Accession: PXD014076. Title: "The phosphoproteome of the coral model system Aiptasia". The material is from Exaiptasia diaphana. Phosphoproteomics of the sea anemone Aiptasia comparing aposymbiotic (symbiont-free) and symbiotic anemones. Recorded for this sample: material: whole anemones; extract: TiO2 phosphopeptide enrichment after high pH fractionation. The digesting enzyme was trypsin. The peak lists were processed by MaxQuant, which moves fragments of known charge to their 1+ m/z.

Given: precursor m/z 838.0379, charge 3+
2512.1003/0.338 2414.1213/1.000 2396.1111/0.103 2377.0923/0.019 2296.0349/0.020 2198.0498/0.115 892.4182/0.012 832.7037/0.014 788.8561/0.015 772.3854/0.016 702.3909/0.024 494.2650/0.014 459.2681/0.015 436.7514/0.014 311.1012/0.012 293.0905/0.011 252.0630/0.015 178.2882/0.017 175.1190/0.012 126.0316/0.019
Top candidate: TDGRVEFSYS(ph)STDDAVDKGQVR
ID confidence: 35%
Other possibilities: TDGRVEFSYSS(ph)TDDAVDKGQVR 30%; TDGRVEFSYSST(ph)DDAVDKGQVR 15%; TDGRVEFSY(ph)SSTDDAVDKGQVR 5%
The site of the modification is ambiguous.
Protein match: Ig-like domain-containing protein (A0A913Y702)
Protein's organism: Exaiptasia diaphana
Measured neutral mass: 2511.092 Da
Peaks accounted for (top candidate): 175.1190 y1, 436.7514 y8++, 459.2681 y4, 494.2650 y9++, 702.3909 y6, 892.4182 b8, 2198.0498 y20-H3PO4, 2296.0349 y20, 2512.1003 p